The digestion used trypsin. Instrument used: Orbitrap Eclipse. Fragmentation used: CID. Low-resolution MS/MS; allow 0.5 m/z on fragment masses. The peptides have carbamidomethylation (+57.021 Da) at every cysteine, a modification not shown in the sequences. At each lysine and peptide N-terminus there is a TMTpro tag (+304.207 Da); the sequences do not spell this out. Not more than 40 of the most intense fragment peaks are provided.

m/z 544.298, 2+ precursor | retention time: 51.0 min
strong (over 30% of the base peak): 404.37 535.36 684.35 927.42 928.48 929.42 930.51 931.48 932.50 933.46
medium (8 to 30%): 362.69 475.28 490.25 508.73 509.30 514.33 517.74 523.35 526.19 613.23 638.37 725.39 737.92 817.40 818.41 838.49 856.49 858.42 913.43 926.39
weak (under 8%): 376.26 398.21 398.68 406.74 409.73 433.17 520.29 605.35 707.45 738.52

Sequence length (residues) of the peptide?
Peptide length = 7 residues.

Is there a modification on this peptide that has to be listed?
The answer is no.

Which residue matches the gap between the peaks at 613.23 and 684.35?
Spacing 71.12 -> alanine (A), residue mass 71.04.

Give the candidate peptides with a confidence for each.
VAYSMGR (very high, 99%)

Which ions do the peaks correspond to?
y5 = 613.23 | y6 = 684.35 | b1 = 404.37 | b2 = 475.28 | b3 = 638.37 | b4 = 725.39 | b5 = 856.49 | b6 = 913.43 | y4-NH3 = 433.17 | b4-H2O = 707.45 | b5-H2O = 838.49 | a1 = 376.26 | precursor-H2O^2+ = 535.36

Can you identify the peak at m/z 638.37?
What appears at m/z 638.37 is b3, namely the first 3 residues (VAY), charge 1+.

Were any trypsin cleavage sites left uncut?
None present.

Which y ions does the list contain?
y5 and y6.